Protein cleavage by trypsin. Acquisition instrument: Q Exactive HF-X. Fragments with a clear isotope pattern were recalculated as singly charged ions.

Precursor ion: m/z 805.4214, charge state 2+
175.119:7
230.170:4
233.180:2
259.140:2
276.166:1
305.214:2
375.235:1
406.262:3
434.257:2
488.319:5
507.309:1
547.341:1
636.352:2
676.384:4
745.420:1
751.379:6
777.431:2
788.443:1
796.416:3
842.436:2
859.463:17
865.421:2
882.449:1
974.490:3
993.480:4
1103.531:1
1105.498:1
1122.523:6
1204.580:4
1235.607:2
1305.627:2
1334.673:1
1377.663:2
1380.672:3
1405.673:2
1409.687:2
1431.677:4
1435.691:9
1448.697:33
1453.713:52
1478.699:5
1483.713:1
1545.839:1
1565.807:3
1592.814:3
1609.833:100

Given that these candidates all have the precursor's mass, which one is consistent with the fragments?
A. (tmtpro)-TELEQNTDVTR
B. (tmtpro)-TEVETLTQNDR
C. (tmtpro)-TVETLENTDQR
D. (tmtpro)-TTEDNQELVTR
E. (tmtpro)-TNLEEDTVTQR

D. Matched b and y ions per candidate: 8 for A, 3 for B, 4 for C, 18 for D and 3 for E.

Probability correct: 0.99
Fragment assignments:
1609.833,precursor+
859.463,y7+
175.119,y1+
1122.523,b7+
751.379,b4+
488.319,y4+
993.480,b6+
1204.580,y10+
974.490,y8+
406.262,b1+
796.416,precursor-H2O++
305.214,intact tag
636.352,b3+
1235.607,b8+
259.140,y2-NH3+
842.436,y7-NH3+
865.421,b5+
1103.531,y9+
276.166,y2+
1334.673,b9+
1105.498,b7-NH3+
745.420,y6+
507.309,b2+
375.235,y3+